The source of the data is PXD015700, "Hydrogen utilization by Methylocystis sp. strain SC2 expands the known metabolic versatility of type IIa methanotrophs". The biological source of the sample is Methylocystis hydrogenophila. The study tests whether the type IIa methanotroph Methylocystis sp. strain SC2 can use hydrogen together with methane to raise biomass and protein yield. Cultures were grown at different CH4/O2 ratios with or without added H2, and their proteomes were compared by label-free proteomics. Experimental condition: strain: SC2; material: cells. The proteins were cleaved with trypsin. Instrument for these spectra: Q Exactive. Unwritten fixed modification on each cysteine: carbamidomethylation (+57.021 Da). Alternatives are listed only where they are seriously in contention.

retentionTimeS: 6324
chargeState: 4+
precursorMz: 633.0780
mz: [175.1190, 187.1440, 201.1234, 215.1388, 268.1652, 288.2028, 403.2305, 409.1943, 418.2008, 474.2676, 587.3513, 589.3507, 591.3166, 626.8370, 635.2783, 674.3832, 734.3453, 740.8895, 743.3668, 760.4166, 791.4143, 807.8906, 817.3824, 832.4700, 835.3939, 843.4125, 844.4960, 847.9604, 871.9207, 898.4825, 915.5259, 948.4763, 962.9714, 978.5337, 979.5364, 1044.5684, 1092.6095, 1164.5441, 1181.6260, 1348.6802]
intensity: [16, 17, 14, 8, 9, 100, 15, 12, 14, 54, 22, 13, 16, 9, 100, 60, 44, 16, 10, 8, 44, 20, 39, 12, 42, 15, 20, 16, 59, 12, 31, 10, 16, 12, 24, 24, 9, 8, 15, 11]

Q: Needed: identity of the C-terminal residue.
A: R = arginine.

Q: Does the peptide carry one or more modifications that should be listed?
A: Nope.

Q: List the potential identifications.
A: REFSDVTLTDIAHEAGISLADLR
Certainty: very high
Alternatives: n/a

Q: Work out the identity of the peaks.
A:
ion	m/z
y1	175.1190
int. TL-CO	187.1440
int. VT	201.1234
int. TL	215.1388
y2	288.2028
y3	403.2305
b7-H2O++	409.1943
b7++	418.2008
y4	474.2676
y5	587.3513
y11++	591.3166
y12++	626.8370
b5	635.2783
y6	674.3832
b6	734.3453
y14++	740.8895
b13++	743.3668
y15++	791.4143
b14++	807.8906
b7-H2O	817.3824
b7	835.3939
b15++	843.4125
y8	844.4960
y16++	847.9604
b16++	871.9207
y17++	898.4825
y9	915.5259
b8	948.4763
b18-H2O++	962.9714
y10	1044.5684
b10	1164.5441
y11	1181.6260
b12	1348.6802

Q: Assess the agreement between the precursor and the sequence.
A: Theoretical m/z 633.0790; mass error -1.7 ppm.